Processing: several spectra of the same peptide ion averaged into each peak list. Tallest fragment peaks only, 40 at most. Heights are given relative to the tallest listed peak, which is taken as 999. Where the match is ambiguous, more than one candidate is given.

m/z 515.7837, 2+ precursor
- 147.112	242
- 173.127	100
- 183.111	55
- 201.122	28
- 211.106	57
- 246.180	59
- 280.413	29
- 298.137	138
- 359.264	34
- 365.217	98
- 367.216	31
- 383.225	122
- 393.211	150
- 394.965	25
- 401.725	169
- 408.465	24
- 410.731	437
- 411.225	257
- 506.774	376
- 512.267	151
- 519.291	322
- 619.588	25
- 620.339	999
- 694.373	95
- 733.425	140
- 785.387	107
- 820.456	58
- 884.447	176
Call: Q(pyro)VSLTC(cam)LVK, very high
Modifications: cyclisation to pyroglutamate on Q1 and carbamidomethylation on C6 | Theoretical neutral mass: 1029.5529 Da | Share of listed intensity explained: 93% | Order not shown by the fragments: Q1-V2
Assigned peaks:
* 147.112 = y1
* 246.180 = y2
* 359.264 = y3
* 519.291 = y4
* 620.339 = y5
* 733.425 = y6
* 367.216 = y6++
* 820.456 = y7
* 410.731 = y7++
* 211.106 = b2
* 298.137 = b3
* 411.225 = b4
* 512.267 = b5
* 785.387 = b7
* 884.447 = b8
* 401.725 = y7-H2O++
* 393.211 = b4-H2O
* 183.111 = a2
* 383.225 = a4
* 506.774 = parent-H2O++
* 173.127 = int(SL-CO)
* 201.122 = int(SL)

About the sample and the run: Fragmentation = HCD.